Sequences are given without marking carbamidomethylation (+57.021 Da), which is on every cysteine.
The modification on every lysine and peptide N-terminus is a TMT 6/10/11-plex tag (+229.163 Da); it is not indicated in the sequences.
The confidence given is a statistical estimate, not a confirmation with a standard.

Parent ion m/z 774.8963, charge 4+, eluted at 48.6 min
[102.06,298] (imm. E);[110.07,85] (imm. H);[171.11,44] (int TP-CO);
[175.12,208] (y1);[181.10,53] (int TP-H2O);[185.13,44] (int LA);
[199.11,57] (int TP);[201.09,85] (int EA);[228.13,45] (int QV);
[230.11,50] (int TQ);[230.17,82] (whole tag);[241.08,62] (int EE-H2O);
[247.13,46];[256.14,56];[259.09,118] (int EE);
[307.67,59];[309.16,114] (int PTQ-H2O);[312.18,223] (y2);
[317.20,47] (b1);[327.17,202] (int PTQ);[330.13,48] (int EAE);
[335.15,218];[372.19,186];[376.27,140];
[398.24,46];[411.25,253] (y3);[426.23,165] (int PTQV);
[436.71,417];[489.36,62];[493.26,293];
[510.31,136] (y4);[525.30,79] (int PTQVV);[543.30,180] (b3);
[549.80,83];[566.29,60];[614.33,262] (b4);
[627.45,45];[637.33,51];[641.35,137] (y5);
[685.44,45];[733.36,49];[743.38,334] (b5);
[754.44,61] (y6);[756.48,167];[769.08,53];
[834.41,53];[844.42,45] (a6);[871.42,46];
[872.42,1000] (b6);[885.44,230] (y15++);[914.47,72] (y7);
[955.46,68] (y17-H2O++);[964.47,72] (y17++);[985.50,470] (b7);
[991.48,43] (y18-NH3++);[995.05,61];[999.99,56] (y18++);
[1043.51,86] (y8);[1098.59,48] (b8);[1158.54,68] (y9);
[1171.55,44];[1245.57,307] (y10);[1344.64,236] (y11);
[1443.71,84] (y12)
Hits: {"SPEAEELLAGTPTQVVSDECLMVVHR": 0.99}
Formula: C129[13C]4H219N34[15N]O45S2 | Error: +2.9 ppm | Bonds covered: 21 of 25 | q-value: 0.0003

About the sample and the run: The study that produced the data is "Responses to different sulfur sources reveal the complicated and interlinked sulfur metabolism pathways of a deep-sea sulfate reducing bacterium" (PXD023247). Origin (species): Oceanidesulfovibrio marinus. The sample: run type: fraction series; strain: CS1; material: cells. Digestion of the proteins employed trypsin. Run on Q Exactive Plus, fragmented with HCD.